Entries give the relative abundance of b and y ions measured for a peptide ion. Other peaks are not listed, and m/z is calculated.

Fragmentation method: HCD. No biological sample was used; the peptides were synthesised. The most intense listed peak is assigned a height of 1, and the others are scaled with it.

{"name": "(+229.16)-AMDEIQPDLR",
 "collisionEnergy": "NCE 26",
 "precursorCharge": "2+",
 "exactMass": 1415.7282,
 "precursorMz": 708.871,
 "peaks": [[175.119, 0.080, "y1"], [288.203, 1.000, "y2"], [301.207, 0.060, "b1"], [432.248, 0.030, "b2"], [500.283, 0.040, "y4"], [547.275, 0.190, "b3"], [628.341, 0.020, "y5"], [676.317, 0.130, "b4"], [741.425, 0.040, "y6"], [789.401, 0.110, "b5"], [870.468, 0.120, "y7"], [917.460, 0.220, "b6"], [985.495, 0.030, "y8"], [1116.535, 0.050, "y9"], [1129.540, 0.530, "b8"], [1242.624, 0.030, "b9"]]}

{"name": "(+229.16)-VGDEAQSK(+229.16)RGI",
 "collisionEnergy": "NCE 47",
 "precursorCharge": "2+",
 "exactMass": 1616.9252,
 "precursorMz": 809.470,
 "peaks": [[329.239, 0.360, "b1"], [345.224, 0.130, "y3"], [386.260, 0.200, "b2"], [501.287, 1.000, "b3"], [630.330, 0.340, "b4"], [701.367, 0.230, "b5"], [702.482, 0.070, "y4"], [743.923, 0.040, "b10++"], [789.514, 0.090, "y5"], [829.425, 0.180, "b6"], [916.457, 0.100, "b7"], [988.610, 0.220, "y7"], [1117.653, 0.420, "y8"], [1289.701, 0.170, "y10"]]}

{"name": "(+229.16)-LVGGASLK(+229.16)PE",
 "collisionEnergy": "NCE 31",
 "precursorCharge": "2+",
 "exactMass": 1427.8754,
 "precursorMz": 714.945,
 "peaks": [[245.113, 0.010, "y2"], [343.254, 0.060, "b1"], [442.323, 0.040, "b2"], [499.344, 0.010, "b3"], [592.892, 0.220, "b8++"], [602.371, 0.020, "y3"], [627.403, 0.020, "b5"], [714.435, 0.220, "b6"], [715.455, 1.000, "y4"], [802.487, 0.010, "y5"], [827.519, 0.020, "b7"], [930.546, 0.010, "y7"], [987.567, 0.060, "y8"], [1086.636, 0.060, "y9"]]}

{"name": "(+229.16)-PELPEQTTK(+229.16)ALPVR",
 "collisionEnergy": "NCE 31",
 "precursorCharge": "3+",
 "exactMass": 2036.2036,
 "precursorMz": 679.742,
 "peaks": [[175.119, 0.960, "y1"], [371.240, 0.390, "y3"], [456.266, 0.740, "b2"], [456.813, 0.080, "y6++"], [484.324, 0.100, "y4"], [507.337, 0.120, "y7++"], [555.361, 0.170, "y5"], [557.861, 0.150, "y8++"], [569.350, 0.790, "b3"], [621.890, 0.570, "y9++"], [666.402, 0.080, "b4"], [686.411, 0.040, "y10++"], [734.938, 1.000, "y11++"], [741.932, 0.320, "b9++"], [777.451, 0.590, "b10++"], [791.480, 0.620, "y12++"], [795.445, 0.350, "b5"], [833.993, 0.870, "b11++"], [856.001, 0.080, "y13++"], [882.519, 0.100, "b12++"], [912.619, 0.050, "y6"], [923.504, 0.080, "b6"], [932.053, 0.670, "b13++"], [1013.667, 0.040, "y7"], [1114.715, 0.050, "y8"], [1468.869, 0.090, "y11"]]}

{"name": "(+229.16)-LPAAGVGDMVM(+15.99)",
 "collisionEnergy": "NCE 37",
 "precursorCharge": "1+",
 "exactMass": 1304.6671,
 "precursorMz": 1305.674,
 "peaks": [[166.053, 0.040, "y1"], [265.122, 0.050, "y2"], [343.254, 1.000, "b1"], [396.162, 0.010, "y3"], [440.307, 0.120, "b2"], [511.344, 0.340, "b3"], [582.381, 0.310, "b4"], [639.403, 0.440, "b5"], [724.300, 0.010, "y7"], [738.471, 0.170, "b6"], [795.493, 0.060, "b7"], [910.520, 0.600, "b8"], [963.427, 0.020, "y10"], [1041.560, 0.190, "b9"], [1140.628, 0.070, "b10"]]}

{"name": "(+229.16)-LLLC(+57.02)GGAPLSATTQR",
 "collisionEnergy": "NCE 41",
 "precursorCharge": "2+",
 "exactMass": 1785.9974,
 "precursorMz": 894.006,
 "peaks": [[175.119, 0.320, "y1"], [303.178, 0.080, "y2"], [343.254, 1.000, "b1"], [404.225, 0.060, "y3"], [456.338, 0.660, "b2"], [505.273, 0.050, "y4"], [569.422, 0.240, "b3"], [576.310, 0.060, "y5"], [663.342, 0.070, "y6"], [729.453, 0.090, "b4"], [776.426, 0.020, "y7"], [786.474, 0.070, "b5"], [843.496, 0.270, "b6"], [873.479, 0.150, "y8"], [914.533, 0.320, "b7"], [944.516, 0.040, "y9"], [1001.537, 0.040, "y10"], [1058.559, 0.130, "y11"], [1124.670, 0.020, "b9"], [1211.702, 0.020, "b10"], [1218.590, 0.150, "y12"], [1331.674, 0.110, "y13"], [1444.758, 0.090, "y14"]]}